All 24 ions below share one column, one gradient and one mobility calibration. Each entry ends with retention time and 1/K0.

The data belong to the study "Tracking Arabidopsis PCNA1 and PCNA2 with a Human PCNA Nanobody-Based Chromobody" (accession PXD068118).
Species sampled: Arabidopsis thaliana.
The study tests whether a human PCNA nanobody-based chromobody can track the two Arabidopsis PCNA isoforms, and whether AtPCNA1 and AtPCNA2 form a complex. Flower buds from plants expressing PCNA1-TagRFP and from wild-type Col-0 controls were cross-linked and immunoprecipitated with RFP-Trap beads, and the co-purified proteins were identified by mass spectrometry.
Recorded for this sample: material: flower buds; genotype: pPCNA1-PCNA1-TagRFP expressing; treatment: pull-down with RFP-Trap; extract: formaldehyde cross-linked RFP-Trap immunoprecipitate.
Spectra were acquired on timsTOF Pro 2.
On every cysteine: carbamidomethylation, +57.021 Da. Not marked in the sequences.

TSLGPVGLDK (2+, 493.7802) RT 30.9 min; 1/K0 = 0.809
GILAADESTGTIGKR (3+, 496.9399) RT 24.2 min; 1/K0 = 0.790
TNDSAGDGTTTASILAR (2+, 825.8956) RT 27.4 min; 1/K0 = 1.010
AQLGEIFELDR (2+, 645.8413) RT 62.1 min; 1/K0 = 0.933
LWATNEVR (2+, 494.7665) RT 25.7 min; 1/K0 = 0.826
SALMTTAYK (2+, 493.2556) RT 21.8 min; 1/K0 = 0.804
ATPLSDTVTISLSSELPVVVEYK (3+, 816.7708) RT 76.2 min; 1/K0 = 1.039
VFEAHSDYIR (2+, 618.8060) RT 20.6 min; 1/K0 = 0.928
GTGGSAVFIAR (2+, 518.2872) RT 26.3 min; 1/K0 = 0.847
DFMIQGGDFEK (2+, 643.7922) RT 45.5 min; 1/K0 = 0.913
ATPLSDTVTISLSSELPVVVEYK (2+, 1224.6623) RT 76.2 min; 1/K0 = 1.220
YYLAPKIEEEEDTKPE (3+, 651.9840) RT 32.1 min; 1/K0 = 0.830
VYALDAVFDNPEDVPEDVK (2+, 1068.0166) RT 66.9 min; 1/K0 = 1.194
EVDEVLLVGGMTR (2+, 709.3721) RT 56.1 min; 1/K0 = 0.964
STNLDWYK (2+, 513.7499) RT 31.0 min; 1/K0 = 0.811
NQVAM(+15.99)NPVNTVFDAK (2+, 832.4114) RT 43.3 min; 1/K0 = 1.052
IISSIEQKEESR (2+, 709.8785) RT 14.9 min; 1/K0 = 1.009
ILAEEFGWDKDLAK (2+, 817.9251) RT 53.7 min; 1/K0 = 1.121
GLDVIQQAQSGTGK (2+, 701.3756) RT 28.8 min; 1/K0 = 0.957
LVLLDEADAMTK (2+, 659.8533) RT 56.5 min; 1/K0 = 0.949
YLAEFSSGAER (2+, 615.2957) RT 26.6 min; 1/K0 = 0.872
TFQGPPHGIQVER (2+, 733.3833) RT 24.8 min; 1/K0 = 0.981
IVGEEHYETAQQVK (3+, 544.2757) RT 14.7 min; 1/K0 = 0.800
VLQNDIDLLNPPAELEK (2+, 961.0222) RT 65.1 min; 1/K0 = 1.149